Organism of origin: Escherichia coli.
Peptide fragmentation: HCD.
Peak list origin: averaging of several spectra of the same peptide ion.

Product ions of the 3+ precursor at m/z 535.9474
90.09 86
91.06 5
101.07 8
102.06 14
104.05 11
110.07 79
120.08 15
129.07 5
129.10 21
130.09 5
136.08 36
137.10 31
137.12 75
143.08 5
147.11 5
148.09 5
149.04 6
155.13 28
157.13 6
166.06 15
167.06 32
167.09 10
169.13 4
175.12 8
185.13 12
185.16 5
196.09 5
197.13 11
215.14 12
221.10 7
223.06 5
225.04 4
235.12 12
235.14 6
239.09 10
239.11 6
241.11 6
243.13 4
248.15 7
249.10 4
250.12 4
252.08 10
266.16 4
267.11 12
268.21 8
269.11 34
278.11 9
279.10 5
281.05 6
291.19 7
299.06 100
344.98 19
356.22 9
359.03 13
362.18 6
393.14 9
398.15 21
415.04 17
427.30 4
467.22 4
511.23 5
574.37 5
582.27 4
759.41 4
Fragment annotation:
* 155.13 = y1
* 268.21 = y2
* 759.41 = y6
* 269.11 = b2
* 398.15 = b3
* 511.23 = b4
* 582.27 = b5
* 137.12 = y1-H2O
* 241.11 = a2
* 393.14 = int. NYD
* 102.06 = immonium E
* 104.05 = immonium M
* 110.07 = immonium H
* 136.08 = immonium Y
Candidate: MHELAEK(+8.01)NYDVIK(+8.01)
ID confidence: 0.99
Molecular formula: C58[13C]12H112N14[15N]4O22S
Matched intensity: 35%
Order not shown by the fragments: M1-H2, E6-K7, N8-V11